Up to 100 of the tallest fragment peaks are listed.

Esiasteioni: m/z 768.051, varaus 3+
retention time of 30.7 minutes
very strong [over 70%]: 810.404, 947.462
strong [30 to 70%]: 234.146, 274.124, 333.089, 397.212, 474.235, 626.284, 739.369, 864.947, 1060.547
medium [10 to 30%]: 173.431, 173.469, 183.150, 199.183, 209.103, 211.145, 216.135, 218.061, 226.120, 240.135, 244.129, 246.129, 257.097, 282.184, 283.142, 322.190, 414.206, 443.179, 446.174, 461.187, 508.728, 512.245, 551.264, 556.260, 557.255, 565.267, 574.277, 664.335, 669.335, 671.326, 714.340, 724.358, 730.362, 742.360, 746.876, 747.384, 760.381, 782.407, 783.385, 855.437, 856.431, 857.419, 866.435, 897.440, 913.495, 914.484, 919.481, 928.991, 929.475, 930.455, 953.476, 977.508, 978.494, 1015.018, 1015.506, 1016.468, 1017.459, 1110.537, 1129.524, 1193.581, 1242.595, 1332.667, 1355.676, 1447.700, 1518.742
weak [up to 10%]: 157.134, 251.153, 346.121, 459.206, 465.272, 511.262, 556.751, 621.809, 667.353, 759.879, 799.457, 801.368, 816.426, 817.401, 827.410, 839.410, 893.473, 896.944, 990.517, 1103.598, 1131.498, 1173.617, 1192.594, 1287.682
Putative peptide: IC[Carbamidomethyl]GDKPLAC[Carbamidomethyl]NILHALNDYSK [50%]; alternatively IC[Carbamidomethyl]GDKPLAC[Carbamidomethyl]NILHAINDYSK [50%]
The I/L forms fit the peaks equally well.
Matched peaks (top candidate):
183.150: PL-CO internal
209.103: HA internal
211.145: PL internal
216.135: y2-H2O
218.061: C[Carbamidomethyl]G internal
234.146: y2
244.129: DK internal
246.129: a2
251.153: LH internal
274.124: b2
282.184: PLA internal
322.190: LHA internal
333.089: C[Carbamidomethyl]GD internal
346.121: AC[Carbamidomethyl]N internal
397.212: y3
446.174: b4
459.206: LAC[Carbamidomethyl]N internal
461.187: C[Carbamidomethyl]GDK internal
474.235: y8²⁺
512.245: y4
556.260: b5-H2O
556.751: b10-NH3²⁺
557.255: b10-NH3²⁺ M+1
565.267: b10²⁺
574.277: b5
621.809: b11²⁺
626.284: y5
669.335: b12-H2O²⁺
671.326: b6
724.358: y12²⁺
730.362: y19³⁺
739.369: y6
746.876: b13²⁺
747.384: b13²⁺ M+1
759.879: y13²⁺
760.381: y13²⁺ M+1
782.407: b14²⁺
810.404: y7
816.426: y14²⁺
855.437: b8
856.431: y15-NH3²⁺
864.947: y15²⁺
928.991: y16²⁺
930.455: y8-NH3
947.462: y8
953.476: b17²⁺
977.508: y17-H2O²⁺
1015.018: y18²⁺
1060.547: y9
1129.524: b10
1173.617: y10
1242.595: b11
1287.682: y11
1355.676: b12
1447.700: y12
1518.742: y13

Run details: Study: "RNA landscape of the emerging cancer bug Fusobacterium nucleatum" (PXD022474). organism=Fusobacterium nucleatum subsp. nucleatum ATCC 23726. Recorded for this sample: strain: ATCC 23726. Enzyme used for proteolysis: trypsin. Measured on Orbitrap Fusion (HCD).